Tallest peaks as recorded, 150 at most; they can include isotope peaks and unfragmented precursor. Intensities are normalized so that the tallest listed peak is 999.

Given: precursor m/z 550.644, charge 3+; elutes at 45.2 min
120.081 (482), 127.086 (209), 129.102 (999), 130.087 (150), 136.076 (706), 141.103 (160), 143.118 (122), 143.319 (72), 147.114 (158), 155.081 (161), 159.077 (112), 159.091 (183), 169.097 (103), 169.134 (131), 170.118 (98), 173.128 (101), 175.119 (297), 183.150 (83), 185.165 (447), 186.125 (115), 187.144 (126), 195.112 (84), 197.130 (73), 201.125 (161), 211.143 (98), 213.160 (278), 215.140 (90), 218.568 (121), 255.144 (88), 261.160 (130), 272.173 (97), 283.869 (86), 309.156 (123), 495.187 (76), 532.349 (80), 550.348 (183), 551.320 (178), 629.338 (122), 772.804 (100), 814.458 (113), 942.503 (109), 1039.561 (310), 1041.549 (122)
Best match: IVLMGPPGAGKGTQAPR
Assignment confidence: fairly confident, 90%
Close rivals: none found
Elemental formula: C72H124N22O20S; Calculated monoisotopic mass: 1648.9083 Da; Intensity explained: 25%; Backbone bonds with an ion: 7 of 16; Precursor neutral mass: 1648.910 Da; Residues the ladder does not order: I1-V2, L3-P6, G8-A9, G10-K11, G12-A15
Peak identities:
175.119,y1
185.165,a2
213.160,b2
255.144,y2-NH3
272.173,y2
309.156,internal GPPG
629.338,y6
814.458,y8
942.503,y10
1039.561,y11

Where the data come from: Recorded for this sample: material: conidial surface peptides (trypsin shaving); medium: potato dextrose agar. The proteins had been digested by trypsin. These spectra were measured on Q Exactive HF.